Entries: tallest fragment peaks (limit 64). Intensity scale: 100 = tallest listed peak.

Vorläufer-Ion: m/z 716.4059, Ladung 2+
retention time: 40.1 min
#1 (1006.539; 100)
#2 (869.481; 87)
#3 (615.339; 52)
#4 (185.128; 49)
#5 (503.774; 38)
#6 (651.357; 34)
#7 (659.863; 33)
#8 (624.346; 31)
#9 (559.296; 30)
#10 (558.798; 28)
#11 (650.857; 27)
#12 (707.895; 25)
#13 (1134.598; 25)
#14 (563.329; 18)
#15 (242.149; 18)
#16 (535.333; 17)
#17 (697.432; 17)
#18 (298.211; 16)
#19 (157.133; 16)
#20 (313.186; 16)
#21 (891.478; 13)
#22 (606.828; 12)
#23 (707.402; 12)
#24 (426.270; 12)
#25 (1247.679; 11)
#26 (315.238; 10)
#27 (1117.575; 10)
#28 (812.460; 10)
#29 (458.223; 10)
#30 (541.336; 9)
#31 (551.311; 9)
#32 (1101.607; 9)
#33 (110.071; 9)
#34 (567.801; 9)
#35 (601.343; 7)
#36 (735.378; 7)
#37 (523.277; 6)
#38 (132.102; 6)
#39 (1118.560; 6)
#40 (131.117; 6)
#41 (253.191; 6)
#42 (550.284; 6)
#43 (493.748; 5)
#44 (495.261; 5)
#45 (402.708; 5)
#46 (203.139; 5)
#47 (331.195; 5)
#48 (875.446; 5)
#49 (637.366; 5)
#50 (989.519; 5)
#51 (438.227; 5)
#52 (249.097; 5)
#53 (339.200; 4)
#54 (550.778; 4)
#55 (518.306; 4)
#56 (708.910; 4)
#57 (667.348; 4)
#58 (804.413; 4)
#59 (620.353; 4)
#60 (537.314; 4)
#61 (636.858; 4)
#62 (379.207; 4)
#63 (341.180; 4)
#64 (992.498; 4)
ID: IALQHGDRPLQAL (prob. 0.99)
Modified residues: none; Elemental formula: C63H106N20O18; Calculated monoisotopic mass: 1430.7994 Da; Mass error: -1.5 ppm; Explained intensity: 87%; Taxon: Homo sapiens; Observed mass: 1430.797 Da
Peak assignments: 110.071 is imm. H, 132.102 is y_1, 157.133 is a_2, 185.128 is b_2, 203.139 is y_2, 242.149 is int(LQ), 298.211 is b_3, 313.186 is y_3-H2O, 331.195 is y_3, 339.200 is int(PLQ), 379.207 is int(LQH), 426.270 is b_4, 495.261 is y_9-NH3(2+), 503.774 is y_9(2+), 535.333 is a_5, 541.336 is y_5, 551.311 is b_10(2+), 558.798 is y_10-H2O(2+), 559.296 is y_10-H2O(2+) M+1, 563.329 is b_5, 567.801 is y_10(2+), 606.828 is b_11-NH3(2+), 615.339 is b_11(2+), 620.353 is b_6, 624.346 is y_11(2+), 650.857 is b_12(2+), 651.357 is b_12(2+) M+1, 659.863 is y_12(2+), 697.432 is y_6, 707.402 is parent-H2O(2+), 707.895 is parent-NH3(2+), 735.378 is b_7, 812.460 is y_7, 869.481 is y_8, 891.478 is b_8, 989.519 is y_9-NH3, 1006.539 is y_9, 1101.607 is b_10, 1117.575 is y_10-NH3, 1134.598 is y_10, 1247.679 is y_11

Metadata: Origin (species): Homo sapiens. Fragmented using HCD.